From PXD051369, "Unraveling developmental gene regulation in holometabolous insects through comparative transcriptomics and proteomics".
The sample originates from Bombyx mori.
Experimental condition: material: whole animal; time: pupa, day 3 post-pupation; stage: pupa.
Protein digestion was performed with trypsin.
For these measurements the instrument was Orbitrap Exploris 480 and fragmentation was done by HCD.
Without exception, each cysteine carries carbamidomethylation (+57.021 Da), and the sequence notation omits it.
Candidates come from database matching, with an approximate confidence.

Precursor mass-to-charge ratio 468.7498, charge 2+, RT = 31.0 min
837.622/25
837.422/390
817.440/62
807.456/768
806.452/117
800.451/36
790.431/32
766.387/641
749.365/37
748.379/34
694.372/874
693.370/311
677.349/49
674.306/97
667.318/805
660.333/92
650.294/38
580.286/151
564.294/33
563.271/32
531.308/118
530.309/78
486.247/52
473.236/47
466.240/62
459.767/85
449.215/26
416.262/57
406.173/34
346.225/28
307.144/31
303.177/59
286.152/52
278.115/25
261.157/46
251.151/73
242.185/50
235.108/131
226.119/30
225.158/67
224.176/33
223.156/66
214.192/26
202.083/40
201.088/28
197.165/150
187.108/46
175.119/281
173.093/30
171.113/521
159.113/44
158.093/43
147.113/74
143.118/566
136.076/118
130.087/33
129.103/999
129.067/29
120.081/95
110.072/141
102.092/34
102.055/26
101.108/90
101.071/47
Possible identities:
  VAVSNYQR (0.99)
Chemical formula: C40H65N13O13
Calculated mass: 935.4825 Da
Bond coverage: 7 of 7
Order taken from the database: none
Peaks accounted for: 101.071 Q immonium, 136.076 Y immonium, 143.118 a_2, 158.093 y_1-NH3, 159.113 int VS-CO, 171.113 b_2, 175.119 y_1, 187.108 int VS, 202.083 int SN, 242.185 a_3, 278.115 int NY, 286.152 y_2-NH3, 303.177 y_2, 406.173 int NYQ, 449.215 y_3-NH3, 466.240 y_3, 580.286 y_4, 650.294 y_5-NH3, 667.318 y_5, 748.379 y_6-H2O, 749.365 y_6-NH3, 766.387 y_6, 837.422 y_7